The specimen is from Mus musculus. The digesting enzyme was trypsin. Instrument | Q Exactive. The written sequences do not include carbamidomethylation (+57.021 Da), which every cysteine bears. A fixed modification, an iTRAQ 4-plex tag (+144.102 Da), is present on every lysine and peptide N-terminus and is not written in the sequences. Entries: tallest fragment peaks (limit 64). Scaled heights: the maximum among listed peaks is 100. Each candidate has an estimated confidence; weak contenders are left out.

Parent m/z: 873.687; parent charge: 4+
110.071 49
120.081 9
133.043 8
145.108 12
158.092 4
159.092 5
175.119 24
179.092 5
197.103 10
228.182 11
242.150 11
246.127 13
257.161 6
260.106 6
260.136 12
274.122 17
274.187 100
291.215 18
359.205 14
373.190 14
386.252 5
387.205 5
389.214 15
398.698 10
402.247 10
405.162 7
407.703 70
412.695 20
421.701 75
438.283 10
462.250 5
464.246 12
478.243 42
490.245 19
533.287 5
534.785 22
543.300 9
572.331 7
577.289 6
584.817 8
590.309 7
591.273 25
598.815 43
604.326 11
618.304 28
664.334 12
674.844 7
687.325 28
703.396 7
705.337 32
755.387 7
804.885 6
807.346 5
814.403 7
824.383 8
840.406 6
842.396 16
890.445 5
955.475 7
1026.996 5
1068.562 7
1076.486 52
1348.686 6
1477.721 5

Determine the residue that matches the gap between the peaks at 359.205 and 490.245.
The gap equals 131.040 and corresponds to methionine (M), which has a residue mass of 131.040.

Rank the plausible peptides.
DVMQSHLLQMLCLVAMEKPATTDSDDVR
Probability: 0.99

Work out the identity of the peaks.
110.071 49 imm H
120.081 9 unassigned
133.043 8 imm C(cam)
145.108 12 cleaved tag
158.092 4 y1-NH3
159.092 5 unassigned
175.119 24 y1
179.092 5 unassigned
197.103 10 unassigned
228.182 11 unassigned
242.150 11 internal LQ
246.127 13 internal LC-CO
257.161 6 y2-NH3
260.106 6 internal MQ
260.136 12 b1
274.122 17 internal LC
274.187 100 y2
291.215 18 unassigned
359.205 14 b2
373.190 14 internal LQM
386.252 5 unassigned
387.205 5 internal LCL
389.214 15 y3
398.698 10 unassigned
402.247 10 internal EK
405.162 7 internal MLC
407.703 70 unassigned
412.695 20 b6-H2O 2+
421.701 75 b6 2+
438.283 10 unassigned
462.250 5 a3
464.246 12 unassigned
478.243 42 b7 2+
490.245 19 b3
533.287 5 internal MEK
534.785 22 b8 2+
543.300 9 unassigned
572.331 7 unassigned
577.289 6 unassigned
584.817 8 unassigned
590.309 7 a4
591.273 25 y5
598.815 43 b9 2+
604.326 11 internal AMEK
618.304 28 b4
664.334 12 b10 2+
674.844 7 y11 2+
687.325 28 b5-H2O
703.396 7 unassigned
705.337 32 b5
755.387 7 unassigned
804.885 6 y13 2+
807.346 5 y7
814.403 7 a6
824.383 8 b6-H2O
840.406 6 y14 2+
842.396 16 b6
890.445 5 unassigned
955.475 7 b7
1026.996 5 unassigned
1068.562 7 b8
1076.486 52 y10
1348.686 6 y11
1477.721 5 y12

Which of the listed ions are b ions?
b1, b2, b3, b4, b5, b6, b7, b8, b9 and b10.